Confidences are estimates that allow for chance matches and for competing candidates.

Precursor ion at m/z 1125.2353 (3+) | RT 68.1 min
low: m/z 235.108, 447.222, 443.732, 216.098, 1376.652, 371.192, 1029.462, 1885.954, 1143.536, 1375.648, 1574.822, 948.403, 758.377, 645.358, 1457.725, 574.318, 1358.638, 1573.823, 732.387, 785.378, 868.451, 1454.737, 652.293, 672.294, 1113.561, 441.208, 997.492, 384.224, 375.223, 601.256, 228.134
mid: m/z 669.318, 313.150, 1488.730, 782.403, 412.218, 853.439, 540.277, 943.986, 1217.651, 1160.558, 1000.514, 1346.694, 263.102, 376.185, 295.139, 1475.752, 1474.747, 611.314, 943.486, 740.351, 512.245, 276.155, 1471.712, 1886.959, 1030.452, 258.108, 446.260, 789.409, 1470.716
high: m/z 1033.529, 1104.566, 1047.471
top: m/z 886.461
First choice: N[Deamidated]FLAGSQDNVISQIPSQVQELAFPGSAQAVEK
Est. probability: 95%
Precursor error: +0.1 ppm
Neutral mass: 3372.684 Da
Matched peaks:
886.461	y9
1033.529	y10
1104.566	y11
1047.471	b10
669.318	internal-PSQVQE
313.150	internal-PSQ
1488.730	b14
412.218	internal-PSQV
540.277	internal-PSQVQ
943.986	y18++ isotope
1217.651	y12
1160.558	b11
1346.694	y13
263.102	b2
376.185	b3
295.139	internal-PSQ-H2O
1475.752	y14 isotope
1474.747	y14
943.486	y18++
512.245	internal-PGSAQA
276.155	y2
1471.712	b14-NH3
1886.959	y18 isotope
1030.452	b10-NH3
258.108	internal-QE
446.260	y4
789.409	y8
1470.716	b14-H2O
235.108	a2
447.222	b4
443.732	y9++
216.098	internal-SQ
1376.652	b13 isotope
371.192	internal-QEL
1029.462	b10-H2O
1885.954	y18
1143.536	b11-NH3
1375.648	b13
1574.822	y15 isotope
948.403	b9
645.358	y6
1457.725	y14-NH3
574.318	y5
1573.823	y15
732.387	y7
868.451	y9-H2O
441.208	internal-PGSAQ
375.223	y3
228.134	internal-QV

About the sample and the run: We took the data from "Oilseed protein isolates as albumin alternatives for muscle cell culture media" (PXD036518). The study tests bulk oilseed protein isolates from rapeseed, cottonseed and soybean as cheap replacements for recombinant albumin in serum-free media for bovine muscle stem cells. The isolates were characterized by shotgun proteomics to relate their protein composition to their function in culture. Recorded for this sample: organism: Glycine max; material: soybean protein isolate; extract: alkaline extraction, acid precipitation, soluble at pH 7.2, ultrafiltration 3 kDa. Protease for the digest: trypsin. Mass spectrometer Orbitrap Exploris 480, fragmentation HCD.